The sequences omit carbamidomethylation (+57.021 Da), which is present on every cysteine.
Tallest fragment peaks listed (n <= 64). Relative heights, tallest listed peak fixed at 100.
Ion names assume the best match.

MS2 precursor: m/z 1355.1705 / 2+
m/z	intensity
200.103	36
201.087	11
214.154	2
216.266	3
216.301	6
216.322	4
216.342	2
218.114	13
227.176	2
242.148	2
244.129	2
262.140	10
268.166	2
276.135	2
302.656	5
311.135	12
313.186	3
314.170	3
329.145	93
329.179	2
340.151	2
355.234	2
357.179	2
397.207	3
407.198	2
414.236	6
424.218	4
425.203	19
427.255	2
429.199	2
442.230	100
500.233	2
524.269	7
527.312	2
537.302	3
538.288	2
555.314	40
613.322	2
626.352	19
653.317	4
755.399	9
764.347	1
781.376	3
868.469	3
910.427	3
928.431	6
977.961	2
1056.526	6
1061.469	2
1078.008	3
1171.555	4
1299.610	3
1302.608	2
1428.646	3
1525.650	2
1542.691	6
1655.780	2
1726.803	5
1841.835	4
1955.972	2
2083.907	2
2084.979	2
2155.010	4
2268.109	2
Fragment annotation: int(AQ) (200.10) | b2 (201.09) | int(QL-CO) (214.15) | int(LI) (227.18) | int(QL) (242.15) | y2-H2O (244.13) | y2 (262.14) | int(FQ) (276.14) | b3-H2O (311.14) | int(AQL) (313.19) | int(IAE) (314.17) | b3 (329.15) | int(QLI) (355.23) | y3-H2O (407.20) | a4 (414.24) | b4-H2O (424.22) | y3 (425.20) | int(LIAE) (427.26) | int(AEID) (429.20) | b4 (442.23) | y4 (524.27) | b5-H2O (537.30) | b5-NH3 (538.29) | b5 (555.31) | b6 (626.35) | y5 (653.32) | b7 (755.40) | y6-NH3 (764.35) | y6 (781.38) | b8 (868.47) | y7-H2O (910.43) | y7 (928.43) | y16 2+ (977.96) | y8 (1056.53) | y18 2+ (1078.01) | y9 (1171.56) | y10 (1299.61) | y11 (1428.65) | y12 (1542.69) | y13 (1655.78) | y14 (1726.80) | y15 (1841.84) | y18 (2155.01) | y19 (2268.11)
Putative peptide: [Acetyl]-SAQLIAEIDALNEQDKFQEVYDK (0.99)
PTMs: acetylation on the N-terminus; Elemental formula: C119H185N29O43; Theoretical neutral mass: 2708.3181 Da; Intensity explained: 88%; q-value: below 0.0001; Organism: Echinococcus multilocularis; Neutral mass: 2708.326 Da

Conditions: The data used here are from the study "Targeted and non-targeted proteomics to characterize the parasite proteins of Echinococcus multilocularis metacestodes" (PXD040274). Source species: Echinococcus multilocularis. Sample conditions: material: metacestode vesicle tissue; method: nanoLC C18, Q Exactive, data-dependent label-free. The protease here was trypsin. Spectra were acquired by HCD fragmentation.